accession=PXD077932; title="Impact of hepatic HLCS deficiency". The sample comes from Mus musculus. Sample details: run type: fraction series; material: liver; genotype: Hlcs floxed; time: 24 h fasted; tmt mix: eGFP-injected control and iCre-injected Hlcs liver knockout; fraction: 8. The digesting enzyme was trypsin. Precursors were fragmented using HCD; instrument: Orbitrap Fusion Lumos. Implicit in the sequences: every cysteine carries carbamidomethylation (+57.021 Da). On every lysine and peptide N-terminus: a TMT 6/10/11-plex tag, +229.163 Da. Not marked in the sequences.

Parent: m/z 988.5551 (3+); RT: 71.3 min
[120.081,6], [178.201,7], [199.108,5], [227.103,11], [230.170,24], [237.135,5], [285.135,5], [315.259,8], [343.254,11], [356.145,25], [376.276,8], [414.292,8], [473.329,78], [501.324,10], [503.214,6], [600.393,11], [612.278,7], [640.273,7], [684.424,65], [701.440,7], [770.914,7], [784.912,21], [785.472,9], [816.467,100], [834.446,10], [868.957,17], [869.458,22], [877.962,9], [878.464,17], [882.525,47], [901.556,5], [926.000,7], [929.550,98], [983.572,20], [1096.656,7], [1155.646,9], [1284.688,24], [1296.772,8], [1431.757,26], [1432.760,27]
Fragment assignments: 376.276: y1, 473.329: y2, 684.424: y4, 785.472: y5, 882.525: y6, 983.572: y7, 1096.656: y8, 1296.772: y10, 343.254: b1, 414.292: b2, 501.324: b3, 600.393: b4, 701.440: b5, 816.467: b6, 929.550: b7, 1155.646: b9, 1284.688: b10, 1431.757: b11, 784.912: b12^2, 834.446: b13^2, 877.962: b14^2, 868.957: b14-H2O^2, 315.259: a1, 901.556: a7, 199.108: int TP, 227.103: int PE, 237.135: int HV, 285.135: int FH, 356.145: int PEE, 503.214: int PEEF, 640.273: int PEEFH, 120.081: immonium F, 230.170: whole tag, 869.458: b14-H2O^2 M+1, 878.464: b14^2 M+1, 1432.760: b11 M+1
Matches:
1) IASVTDIPEEFHVSLLTPTPNPK, probability 99%
Formula: C130[13C]8H221N29[15N]2O40 | Mass error: +0.5 ppm | Matched intensity: 97% | Backbone bonds with an ion: 20 of 22 | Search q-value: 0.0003 | Protein: Aldehyde oxidase 3 (Aox3, G3X982) | Residues whose order the peaks leave open: P8-E9, P20-N21